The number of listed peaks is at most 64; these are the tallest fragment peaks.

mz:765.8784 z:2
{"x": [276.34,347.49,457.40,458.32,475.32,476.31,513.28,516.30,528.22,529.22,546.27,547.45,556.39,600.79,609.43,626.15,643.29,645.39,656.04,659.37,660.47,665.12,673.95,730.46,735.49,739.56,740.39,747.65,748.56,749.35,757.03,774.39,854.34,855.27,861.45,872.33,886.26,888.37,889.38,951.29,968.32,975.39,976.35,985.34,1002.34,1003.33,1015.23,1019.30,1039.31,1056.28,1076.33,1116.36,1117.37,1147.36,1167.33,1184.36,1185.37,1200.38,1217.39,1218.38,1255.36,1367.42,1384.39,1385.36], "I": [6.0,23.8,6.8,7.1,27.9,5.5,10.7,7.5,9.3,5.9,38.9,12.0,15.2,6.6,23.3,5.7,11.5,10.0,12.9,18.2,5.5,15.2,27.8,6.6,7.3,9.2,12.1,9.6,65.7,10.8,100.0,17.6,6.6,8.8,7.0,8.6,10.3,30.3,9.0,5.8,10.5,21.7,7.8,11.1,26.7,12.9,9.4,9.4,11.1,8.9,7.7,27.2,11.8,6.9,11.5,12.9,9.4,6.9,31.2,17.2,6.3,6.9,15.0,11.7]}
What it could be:
  ALETNNNDLAQAEK (confidence 0.90)
Modifications: none | Precursor error: +6.6 ppm | Share of listed intensity explained: 66% | Bonds covered: 13 of 13 | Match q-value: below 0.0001 | Protein's organism: Bemisia tabaci | Precursor neutral mass: 1529.742 Da
Interpreted peaks: 458.32: y4-NH3 | 475.32: y4 | 476.31: y4 isotope | 528.22: y5-H2O | 546.27: y5 | 547.45: y5 isotope | 609.43: y11++ | 626.15: b6-NH3 | 643.29: b6 | 659.37: y6 | 660.47: y6 isotope | 673.95: y12++ | 730.46: y13++ | 757.03: p-H2O++ | 774.39: y7 | 854.34: b8-H2O | 855.27: b8-NH3 | 872.33: b8 | 888.37: y8 | 889.38: y8 isotope | 968.32: b9-NH3 | 985.34: b9 | 1002.34: y9 | 1003.33: y9 isotope | 1039.31: b10-NH3 | 1056.28: b10 | 1116.36: y10 | 1117.37: y10 isotope | 1167.33: b11-NH3 | 1184.36: b11 | 1185.37: b11 isotope | 1200.38: y11-NH3 | 1217.39: y11 | 1218.38: y11 isotope | 1255.36: b12 | 1367.42: b13-NH3 | 1384.39: b13 | 1385.36: b13 isotope

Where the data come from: Source species: Bemisia tabaci. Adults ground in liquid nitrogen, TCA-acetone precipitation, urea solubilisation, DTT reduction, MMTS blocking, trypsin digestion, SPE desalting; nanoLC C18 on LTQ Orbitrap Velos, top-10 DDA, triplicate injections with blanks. Conditions of this sample: material: whole adult insects; medium: cotton seedlings. Proteins were cut into peptides with trypsin. Measurements were performed with LTQ Orbitrap Velos as the instrument. Fragment m/z values are accurate only to about 0.5.